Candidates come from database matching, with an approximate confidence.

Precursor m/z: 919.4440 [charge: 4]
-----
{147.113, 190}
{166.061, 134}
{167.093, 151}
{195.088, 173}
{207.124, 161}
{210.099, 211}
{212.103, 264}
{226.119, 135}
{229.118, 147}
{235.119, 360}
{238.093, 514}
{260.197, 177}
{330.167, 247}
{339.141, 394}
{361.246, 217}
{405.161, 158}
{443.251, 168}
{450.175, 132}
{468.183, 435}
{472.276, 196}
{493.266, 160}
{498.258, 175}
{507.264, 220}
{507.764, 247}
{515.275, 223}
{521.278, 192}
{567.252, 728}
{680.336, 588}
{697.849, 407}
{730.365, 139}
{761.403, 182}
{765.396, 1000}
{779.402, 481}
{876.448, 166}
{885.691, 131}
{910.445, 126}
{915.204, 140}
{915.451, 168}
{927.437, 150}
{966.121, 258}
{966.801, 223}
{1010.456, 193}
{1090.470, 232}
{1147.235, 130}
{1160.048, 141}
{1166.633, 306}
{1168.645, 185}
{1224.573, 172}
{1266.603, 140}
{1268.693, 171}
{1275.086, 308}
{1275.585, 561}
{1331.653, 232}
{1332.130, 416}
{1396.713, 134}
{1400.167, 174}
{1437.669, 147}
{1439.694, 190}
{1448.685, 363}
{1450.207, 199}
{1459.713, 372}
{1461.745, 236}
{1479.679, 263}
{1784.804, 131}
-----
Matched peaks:
147.113  y1
260.197  y2
361.246  y3
521.278  y4
765.396  y6
1459.713  y12
730.365  y12++
1160.048  y19++
1224.573  y20++
1275.086  y21++
1400.167  y23++
1448.685  y24++
966.121  y24+++
238.093  b2
339.141  b3
468.183  b4
567.252  b5
680.336  b6
779.402  b7
876.448  b8
507.264  b9++
1439.694  y24-H2O++
450.175  b4-H2O
761.403  b7-H2O
498.258  b9-H2O++
210.099  a2
915.204  p-NH3++++
207.124  internal PH-CO
229.118  internal EV
235.119  internal PH
330.167  internal TEV
405.161  internal PFC(cam)
443.251  internal TEVI
507.764  b9++ iso1
915.451  p-NH3++++ iso1
1275.585  y21++ iso1
Candidate: (carb)-GHTEVIVPHLTESYNSHRDPPEEEIPFC(cam)TLK
Conf.: very high, 99%
Modified residues: carbamylation on the N-terminus and carbamidomethylation on C28; Elemental formula: C161H244N44O53S; Calculated monoisotopic mass: 3673.7471 Da; Mass error: -0.1 ppm; Intensity explained: 65%; Bond coverage: 17 of 30; Species: Homo sapiens; Measured neutral mass: 3673.747 Da

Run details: Material from Homo sapiens was analysed. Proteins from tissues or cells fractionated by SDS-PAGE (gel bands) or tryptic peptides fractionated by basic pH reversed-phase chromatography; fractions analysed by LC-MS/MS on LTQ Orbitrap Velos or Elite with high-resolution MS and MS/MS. Experimental condition: clinical group: histologically normal; time: adult; material: monocytes; extract: basic reversed-phase peptide fractionation; method: basic reversed-phase fractionation, LTQ Orbitrap Elite; fraction: 11. The proteins had been digested by trypsin. How were the ions fragmented? By HCD.